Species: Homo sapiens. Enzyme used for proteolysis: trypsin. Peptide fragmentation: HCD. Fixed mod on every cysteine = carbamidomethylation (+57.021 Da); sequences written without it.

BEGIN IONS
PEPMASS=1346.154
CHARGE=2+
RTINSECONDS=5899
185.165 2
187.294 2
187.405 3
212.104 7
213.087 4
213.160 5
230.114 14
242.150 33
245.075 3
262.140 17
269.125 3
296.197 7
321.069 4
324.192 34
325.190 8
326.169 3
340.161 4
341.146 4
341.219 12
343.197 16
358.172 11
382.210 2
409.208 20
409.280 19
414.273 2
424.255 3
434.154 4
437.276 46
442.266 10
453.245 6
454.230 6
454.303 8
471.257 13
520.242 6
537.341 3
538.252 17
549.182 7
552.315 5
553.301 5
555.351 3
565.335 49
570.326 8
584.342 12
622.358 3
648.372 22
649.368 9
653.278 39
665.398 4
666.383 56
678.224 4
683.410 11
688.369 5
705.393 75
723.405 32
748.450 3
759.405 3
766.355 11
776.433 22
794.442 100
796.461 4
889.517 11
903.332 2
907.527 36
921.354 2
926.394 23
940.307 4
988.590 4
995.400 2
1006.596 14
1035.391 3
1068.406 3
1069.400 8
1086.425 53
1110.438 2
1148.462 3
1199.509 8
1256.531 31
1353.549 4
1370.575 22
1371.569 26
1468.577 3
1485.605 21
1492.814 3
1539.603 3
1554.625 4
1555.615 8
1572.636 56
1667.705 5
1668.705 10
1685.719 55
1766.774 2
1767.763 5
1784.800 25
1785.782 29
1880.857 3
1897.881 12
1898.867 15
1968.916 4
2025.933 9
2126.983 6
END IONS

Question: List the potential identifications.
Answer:
1) [-17.0265]-QLVLQTGALVLSDNGICCIDEFDK, 99%

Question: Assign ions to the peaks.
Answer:
ion	m/z
int LV-CO	185.165
int QT-H2O	212.104
int LV	213.160
int QT	230.114
int LQ	242.150
int DE	245.075
y2	262.140
a3	296.197
int CC	321.069
b3	324.192
int LQT-H2O	325.190
int VLQ	341.219
int LQT	343.197
int QTGA	358.172
y3	409.208
a4	409.280
int ICC	434.154
b4	437.276
int VLQT	442.266
int LVLQ	454.303
y4-H2O	520.242
a5	537.341
y4	538.252
int CCID	549.182
b5	565.335
b6-H2O	648.372
y5	653.278
b6	666.383
b7-H2O	705.393
b7	723.405
b8-H2O	776.433
b8	794.442
b9-H2O	889.517
b9	907.527
y7	926.394
b10-H2O	988.590
b10	1006.596
y8-H2O	1068.406
y8-NH3	1069.400
y8	1086.425
y9	1199.509
y10	1256.531
y11-NH3	1353.549
y11	1370.575
y11 iso1	1371.569
y12-NH3	1468.577
y12	1485.605
b15	1492.814
y13-H2O	1554.625
y13-NH3	1555.615
y13	1572.636
y14-H2O	1667.705
y14-NH3	1668.705
y14	1685.719
y15-H2O	1766.774
y15-NH3	1767.763
y15	1784.800
y16-NH3	1880.857
y16	1897.881
y17	1968.916
y18	2025.933
y19	2126.983